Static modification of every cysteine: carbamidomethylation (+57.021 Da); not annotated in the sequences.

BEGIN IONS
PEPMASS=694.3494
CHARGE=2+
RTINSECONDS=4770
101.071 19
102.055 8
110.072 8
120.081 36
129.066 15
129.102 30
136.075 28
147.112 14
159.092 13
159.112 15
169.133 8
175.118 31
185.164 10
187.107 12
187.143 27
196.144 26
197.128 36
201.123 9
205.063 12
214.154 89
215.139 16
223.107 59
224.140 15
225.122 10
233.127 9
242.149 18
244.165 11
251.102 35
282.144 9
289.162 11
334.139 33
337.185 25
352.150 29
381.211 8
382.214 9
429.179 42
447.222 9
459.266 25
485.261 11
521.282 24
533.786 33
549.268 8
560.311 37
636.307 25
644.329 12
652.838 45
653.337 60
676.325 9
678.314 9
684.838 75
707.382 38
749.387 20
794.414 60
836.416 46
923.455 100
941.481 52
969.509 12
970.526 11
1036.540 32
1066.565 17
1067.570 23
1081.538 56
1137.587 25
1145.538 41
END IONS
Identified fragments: y1 (175.12), y4 (521.28), y5 (636.31), y6 (749.39), y7 (836.42), y8 (923.46), y9 (1036.54), y10 (1137.59), b2 (251.10), b3 (352.15), b3-H2O (334.14), b4-H2O (447.22), a2 (223.11), Imm-Q (101.07), Imm-F (120.08), Imm-Y (136.08)
Call: SYTLSSLDAFQR
ID confidence: almost certain, 99%
Other candidates: none
Error: +4.5 ppm; Share of listed intensity explained: 32%; Bonds covered: 8 of 11; Order not fixed by the main ion series: S1-Y2, A9-Q11

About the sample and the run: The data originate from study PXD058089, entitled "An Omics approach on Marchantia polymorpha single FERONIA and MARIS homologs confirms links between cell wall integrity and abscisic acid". Species: Marchantia polymorpha. The sample: run type: fraction series; material: thallus with rhizoids; pooled conditions: Tak-1, Tak-2, Mpfer-1, Mpmri-1; extract: strong cation exchange fractionation; fraction: SCX fraction 8. Protease: trypsin. Instrument used: Q Exactive Plus. Fragmentation used: HCD.